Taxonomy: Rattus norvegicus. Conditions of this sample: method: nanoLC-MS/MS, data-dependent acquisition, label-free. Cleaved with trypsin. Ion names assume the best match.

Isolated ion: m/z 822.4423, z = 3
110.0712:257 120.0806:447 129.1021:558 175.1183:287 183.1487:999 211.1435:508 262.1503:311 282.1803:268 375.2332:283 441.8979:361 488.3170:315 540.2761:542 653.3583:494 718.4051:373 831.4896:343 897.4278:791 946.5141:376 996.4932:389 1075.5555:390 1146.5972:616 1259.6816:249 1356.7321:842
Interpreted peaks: 129.1021 (a1), 175.1183 (y1), 183.1487 (internal-LP-CO), 211.1435 (internal-LP), 262.1503 (y2), 282.1803 (internal-PLA), 375.2332 (y3), 488.3170 (y4), 540.2761 (b5), 653.3583 (b6), 718.4051 (y6), 831.4896 (y7), 897.4278 (b8), 946.5141 (y8), 996.4932 (b9), 1075.5555 (y9), 1146.5972 (y10), 1259.6816 (y11), 1356.7321 (y12)
Best match: [+57.0215]-VPTANLEDVLPLAEDLTEILSR (likely)
Precursor neutral mass: 2464.305 Da